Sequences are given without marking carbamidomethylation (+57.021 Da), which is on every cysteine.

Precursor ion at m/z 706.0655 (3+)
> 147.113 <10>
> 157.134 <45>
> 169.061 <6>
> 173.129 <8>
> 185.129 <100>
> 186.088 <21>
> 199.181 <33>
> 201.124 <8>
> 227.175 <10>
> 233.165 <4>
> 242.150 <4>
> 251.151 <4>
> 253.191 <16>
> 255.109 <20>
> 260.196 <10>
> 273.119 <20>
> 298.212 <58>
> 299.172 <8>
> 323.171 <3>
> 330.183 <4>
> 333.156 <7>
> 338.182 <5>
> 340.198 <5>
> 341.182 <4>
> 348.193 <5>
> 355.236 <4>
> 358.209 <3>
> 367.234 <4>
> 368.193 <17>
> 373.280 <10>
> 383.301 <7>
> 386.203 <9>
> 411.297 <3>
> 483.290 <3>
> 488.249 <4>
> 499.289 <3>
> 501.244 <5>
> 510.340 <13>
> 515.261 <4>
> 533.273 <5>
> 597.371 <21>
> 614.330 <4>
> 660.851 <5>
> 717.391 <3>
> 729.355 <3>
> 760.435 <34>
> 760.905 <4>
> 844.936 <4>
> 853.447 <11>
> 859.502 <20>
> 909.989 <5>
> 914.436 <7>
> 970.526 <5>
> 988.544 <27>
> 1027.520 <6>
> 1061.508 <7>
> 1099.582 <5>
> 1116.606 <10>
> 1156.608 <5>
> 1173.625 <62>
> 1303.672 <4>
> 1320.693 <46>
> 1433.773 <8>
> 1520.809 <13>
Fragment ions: 147.11 y1+ +K, 260.20 y2+ +L, 373.28 y3+ +L, 510.34 y4+ +H, 597.37 y5+ +S, 760.44 y6+ +Y, 859.50 y7+ +V, 988.54 y8+ +E, 1116.61 y9+ +Q, 1173.63 y10+ +G, 1320.69 y11+ +F, 660.85 y11++, 1433.77 y12+ +L, 717.39 y12++, 1520.81 y13+ +S, 760.91 y13++, 853.45 y15++ +GQ, 909.99 y16++ +I, 185.13 b2+ +LA, 298.21 b3+ +L, 411.30 b4+ +I, 970.53 y8-H2O+, 1099.58 y9-NH3+, 1156.61 y10-NH3+, 1303.67 y11-NH3+, 844.94 y15-NH3++, 157.13 a2+, 383.30 a4+, 173.13 internal-SL-CO, 186.09 internal-GQ, 199.18 internal-LI-CO, 201.12 internal-SL, 227.18 internal-LI, 251.15 internal-HL, 255.11 internal-GQS-H2O, 273.12 internal-GQS, 299.17 internal-IGQ, 330.18 internal-SLF-H2O, 333.16 internal-FGQ, 338.18 internal-SHL, 348.19 internal-SLF, 355.24 internal-ALIG, 386.20 internal-IGQS, 501.24 internal-YSHL
Best candidate: LALIGQSLFGQEVYSHLLK
Probability correct: 99%
Elemental formula: C99H158N24O27 | Error: +0.9 ppm | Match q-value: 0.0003 | Order not fixed by the main ion series: L1-A2, G5-Q6

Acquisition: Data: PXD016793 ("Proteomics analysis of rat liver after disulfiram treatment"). Species sampled: Rattus norvegicus. Recorded for this sample: strain: Sprague-Dawley; material: liver; treatment: none (standard diet alone); dose: 0 mg/kg body weight; medium: standard diet; time: 12 weeks. Digest: trypsin. Instrument: Q Exactive, HCD.